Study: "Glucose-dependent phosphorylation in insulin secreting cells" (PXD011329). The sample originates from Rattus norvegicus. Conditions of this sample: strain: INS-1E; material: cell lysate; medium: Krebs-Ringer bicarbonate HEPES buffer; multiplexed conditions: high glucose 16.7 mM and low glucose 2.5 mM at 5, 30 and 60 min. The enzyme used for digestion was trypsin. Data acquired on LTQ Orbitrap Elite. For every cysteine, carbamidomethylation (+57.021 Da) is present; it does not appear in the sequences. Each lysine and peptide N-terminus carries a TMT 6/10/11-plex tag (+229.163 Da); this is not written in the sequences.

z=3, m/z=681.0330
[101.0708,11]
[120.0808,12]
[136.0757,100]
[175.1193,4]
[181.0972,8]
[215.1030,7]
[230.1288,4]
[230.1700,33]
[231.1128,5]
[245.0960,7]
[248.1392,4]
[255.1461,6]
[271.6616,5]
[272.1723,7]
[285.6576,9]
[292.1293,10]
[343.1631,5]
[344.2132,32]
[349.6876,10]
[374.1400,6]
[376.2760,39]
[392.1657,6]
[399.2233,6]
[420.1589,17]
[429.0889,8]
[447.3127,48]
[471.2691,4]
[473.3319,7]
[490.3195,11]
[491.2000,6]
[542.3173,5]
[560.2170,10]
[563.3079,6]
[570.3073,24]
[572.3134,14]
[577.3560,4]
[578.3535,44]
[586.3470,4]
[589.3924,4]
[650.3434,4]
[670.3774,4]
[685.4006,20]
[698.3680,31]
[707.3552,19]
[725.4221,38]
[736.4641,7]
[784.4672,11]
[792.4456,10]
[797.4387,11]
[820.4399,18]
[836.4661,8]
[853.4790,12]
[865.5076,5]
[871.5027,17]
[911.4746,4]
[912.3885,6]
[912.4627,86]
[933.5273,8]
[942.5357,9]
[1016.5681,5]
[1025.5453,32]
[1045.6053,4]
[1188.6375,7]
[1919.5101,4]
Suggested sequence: NPEQVDLYQFMAK
Estimated confidence: very high
Modifications: only the fixed ones; Explained intensity: 62%; Bonds covered: 11 of 12; Source protein: Methionine--tRNA ligase, cytoplasmic (Mars1, D3Z941); Protein positions: 544-556; Organism: Rattus norvegicus
Fragment ions: immonium Y 136.0757, b6+ 912.4627, y2+ 447.3127, y3+ 578.3535, y1+ 376.2760, y4+ 725.4221, tag ion 230.1700, b7+ 1025.5453, b1+ 344.2132, b4+ 698.3680, b3+ 570.3073, immonium F 120.0808, y5+ 853.4790, immonium Q 101.0708, b5+ 797.4387, YQ internal 292.1293, VD internal 215.1030, a3+ 542.3173, QVD internal 343.1631